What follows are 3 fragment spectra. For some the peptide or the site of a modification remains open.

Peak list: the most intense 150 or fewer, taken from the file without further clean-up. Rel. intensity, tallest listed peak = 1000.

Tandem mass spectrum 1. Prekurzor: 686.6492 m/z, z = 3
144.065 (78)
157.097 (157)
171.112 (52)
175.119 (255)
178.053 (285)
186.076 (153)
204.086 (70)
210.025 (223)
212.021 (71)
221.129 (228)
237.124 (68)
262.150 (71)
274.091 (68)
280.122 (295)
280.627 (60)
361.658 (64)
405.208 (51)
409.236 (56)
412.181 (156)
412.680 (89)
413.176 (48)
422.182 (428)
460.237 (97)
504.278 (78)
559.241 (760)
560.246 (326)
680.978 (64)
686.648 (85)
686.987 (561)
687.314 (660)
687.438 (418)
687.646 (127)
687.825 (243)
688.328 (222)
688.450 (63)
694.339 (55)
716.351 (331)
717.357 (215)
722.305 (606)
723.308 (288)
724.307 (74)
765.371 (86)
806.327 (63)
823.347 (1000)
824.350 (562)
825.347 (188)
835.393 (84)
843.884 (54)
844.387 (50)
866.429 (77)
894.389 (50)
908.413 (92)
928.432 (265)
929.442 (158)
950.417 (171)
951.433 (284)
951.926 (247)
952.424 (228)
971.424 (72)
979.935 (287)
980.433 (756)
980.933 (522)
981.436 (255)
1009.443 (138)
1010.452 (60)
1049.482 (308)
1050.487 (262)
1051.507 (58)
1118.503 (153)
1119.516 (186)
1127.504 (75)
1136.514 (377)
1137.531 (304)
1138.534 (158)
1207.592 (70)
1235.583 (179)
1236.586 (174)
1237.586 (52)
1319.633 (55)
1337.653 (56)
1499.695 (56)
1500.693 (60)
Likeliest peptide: VGSQ(deam)YRLEDSVTYHC(cam)SR, fairly high, 85%
Error: -0.7 ppm | Organism: Homo sapiens | Precursor neutral mass: 2056.926 Da
Explained peaks: 823.35 y6, 559.24 y4, 722.31 y5, 824.35 y6 13C, 422.18 y3, 1136.51 b10, 560.25 y4 13C, 1049.48 b9, 280.12 y4++, 723.31 y5 13C, 979.94 y16++, 951.43 y15++, 1050.49 b9 13C, 175.12 y1, 825.35 y6 13C2, 1119.52 b10-H2O 13C, 1235.58 b11, 1236.59 b11 13C, 157.10 b2, 412.18 y6++, 1118.50 b10-H2O, 1009.44 y8, 412.68 y6++ 13C, 686.65 p+++, 724.31 y5 13C2, 971.42 y16-NH3++, 262.15 y2, 1207.59 a11, 680.98 p-NH3+++, 361.66 y5++, 806.33 y6-NH3, 1010.45 y8 13C, 1500.69 b13 13C, 280.63 y4++ 13C, 1499.70 b13, 1319.63 b12-NH3, 1237.59 b11 13C2

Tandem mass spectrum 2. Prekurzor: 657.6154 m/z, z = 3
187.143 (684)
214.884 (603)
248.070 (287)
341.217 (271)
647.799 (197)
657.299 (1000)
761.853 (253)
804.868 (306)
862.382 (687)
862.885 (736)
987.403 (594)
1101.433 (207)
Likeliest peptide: SC(cam)DSLNNRC(cam)EGSSVQ(deam)TR, very low, 35%; or SC(cam)DSLNN(deam)RC(cam)EGSSVQTR, very low, 20%
Precursor neutral mass: 1969.824 Da
Explained peaks, taking the likeliest candidate: 862.89 y15++ 13C, 862.38 y15++, 804.87 y14++, 248.07 b2, 647.80 y11++

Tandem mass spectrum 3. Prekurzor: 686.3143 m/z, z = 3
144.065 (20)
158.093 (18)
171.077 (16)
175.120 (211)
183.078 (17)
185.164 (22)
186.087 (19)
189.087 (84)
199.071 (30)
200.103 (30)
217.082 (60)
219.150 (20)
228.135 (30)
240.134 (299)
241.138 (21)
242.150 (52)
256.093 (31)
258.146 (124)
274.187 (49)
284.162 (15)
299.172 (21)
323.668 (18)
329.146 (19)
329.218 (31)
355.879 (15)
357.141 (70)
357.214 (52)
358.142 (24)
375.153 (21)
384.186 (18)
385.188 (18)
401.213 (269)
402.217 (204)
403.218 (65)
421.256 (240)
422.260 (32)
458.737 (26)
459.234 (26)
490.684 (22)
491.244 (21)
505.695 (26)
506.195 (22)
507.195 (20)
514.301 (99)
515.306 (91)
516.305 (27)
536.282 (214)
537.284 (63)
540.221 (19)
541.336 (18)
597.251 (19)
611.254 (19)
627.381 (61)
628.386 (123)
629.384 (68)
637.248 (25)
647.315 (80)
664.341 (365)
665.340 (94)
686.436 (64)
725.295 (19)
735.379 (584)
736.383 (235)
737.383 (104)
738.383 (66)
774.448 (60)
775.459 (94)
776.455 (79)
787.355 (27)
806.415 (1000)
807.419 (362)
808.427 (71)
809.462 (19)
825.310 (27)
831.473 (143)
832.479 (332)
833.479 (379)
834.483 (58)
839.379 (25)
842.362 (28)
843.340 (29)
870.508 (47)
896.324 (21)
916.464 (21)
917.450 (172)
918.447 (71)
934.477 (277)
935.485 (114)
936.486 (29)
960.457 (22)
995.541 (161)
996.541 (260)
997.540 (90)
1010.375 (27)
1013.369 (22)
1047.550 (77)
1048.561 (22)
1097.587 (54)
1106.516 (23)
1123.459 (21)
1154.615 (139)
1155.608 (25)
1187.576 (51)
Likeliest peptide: GSLVQASEANLQAAQDFVR with an iron(III) ion in place of three protons (+52.911 Da); the site is not settled, fairly high, 90%
Organism: Homo sapiens | Precursor neutral mass: 2055.921 Da
Explained peaks: 806.42 y7, 735.38 y6, 664.34 y5, 807.42 y7 13C, 240.13 b3-H2O, 934.48 y8, 421.26 y3, 736.38 y6 13C, 536.28 y4, 175.12 y1, 917.45 y8-NH3, 258.15 b3, 935.49 y8 13C, 737.38 y6 13C2, 665.34 y5 13C, 647.32 y5-NH3, 1047.55 y9, 808.43 y7 13C2, 918.45 y8-NH3 13C, 738.38 y6 13C3, 537.28 y4 13C, 242.15 int(LQ), 357.21 b4, 274.19 y2, 422.26 y3 13C, 329.22 a4, 200.10 int(QA), 228.14 int(VQ), 936.49 y8 13C2, 1010.38 b10, 458.74 y8-H2O++, 459.23 y8-H2O++ 13C, 1048.56 y9 13C, 896.32 b9, 1123.46 b11, 299.17 int(VQA), 241.14 b3-H2O 13C, 916.46 y8-H2O, 186.09 int(AN), 323.67 y5-H2O++, 158.09 y1-NH3

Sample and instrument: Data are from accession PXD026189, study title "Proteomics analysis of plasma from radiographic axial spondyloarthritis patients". The biological material was derived from Homo sapiens. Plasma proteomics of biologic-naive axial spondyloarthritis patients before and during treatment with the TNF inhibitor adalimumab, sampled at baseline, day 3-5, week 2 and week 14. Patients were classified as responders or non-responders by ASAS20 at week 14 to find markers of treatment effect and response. Conditions of this sample: material: depleted plasma; treatment: adalimumab; clinical group: axial spondyloarthritis, non-responder. The protease used was trypsin. What were the spectra measured on? Q Exactive HF.